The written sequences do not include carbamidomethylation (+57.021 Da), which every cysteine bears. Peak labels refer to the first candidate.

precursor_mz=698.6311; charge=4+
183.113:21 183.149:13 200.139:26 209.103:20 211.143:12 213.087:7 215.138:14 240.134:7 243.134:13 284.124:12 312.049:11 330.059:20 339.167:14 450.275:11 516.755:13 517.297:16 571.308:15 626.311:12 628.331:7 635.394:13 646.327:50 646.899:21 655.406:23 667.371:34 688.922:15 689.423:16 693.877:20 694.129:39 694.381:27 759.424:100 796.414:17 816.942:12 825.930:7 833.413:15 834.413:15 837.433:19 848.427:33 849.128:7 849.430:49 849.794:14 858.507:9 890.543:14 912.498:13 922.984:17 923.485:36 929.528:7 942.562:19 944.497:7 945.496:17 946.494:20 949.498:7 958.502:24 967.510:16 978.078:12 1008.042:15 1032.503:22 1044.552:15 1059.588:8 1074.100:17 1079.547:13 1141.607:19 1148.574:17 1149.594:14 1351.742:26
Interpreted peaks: y4 = 517.297 | y6 = 759.424 | y8 = 929.528 | y9 = 1044.552 | y10 = 1141.607 | y10++ = 571.308 | y12 = 1351.742 | y16++ = 912.498 | y19++ = 1074.100 | b17++ = 967.510 | y5-H2O = 628.331 | y12-H2O++ = 667.371 | b3-H2O = 339.167 | b7-H2O = 837.433 | b9-H2O = 1079.547 | b14-H2O++ = 816.942 | b16-H2O++ = 922.984 | b17-H2O++ = 958.502 | b18-H2O++ = 1008.042 | p-H2O++++ = 694.129 | int PL-CO = 183.149 | int PL = 211.143 | int PD = 213.087 | int LE-CO = 215.138 | int LE = 243.134 | int PDA = 284.124 | p-H2O++++ 13C = 694.381 | b16-H2O++ 13C = 923.485
Rank 1: Q[Deamidated]VQCKPLLESQKPLPDAVLEELQK, probability 65%; alternatively QVQCKPLLESQKPLPDAVLEELQK selected as M+1, probability 20%; alternatively QVQ[Deamidated]CKPLLESQKPLPDAVLEELQK, probability 5%
Protein: Superkiller complex protein 3 (SKIC3, Q6PGP7)
Location: 1368-1391
Measured neutral mass: 2790.495 Da

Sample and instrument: Organism of origin: Homo sapiens. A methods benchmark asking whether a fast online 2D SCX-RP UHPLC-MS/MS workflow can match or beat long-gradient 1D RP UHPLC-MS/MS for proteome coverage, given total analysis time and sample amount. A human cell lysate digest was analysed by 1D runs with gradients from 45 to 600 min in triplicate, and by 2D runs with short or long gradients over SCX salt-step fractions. Recorded for this sample: material: cell lysate tryptic digest; method: 1D RP UHPLC-MS/MS, 480 min gradient. Cleaved with trypsin. Precursor fragmentation: HCD.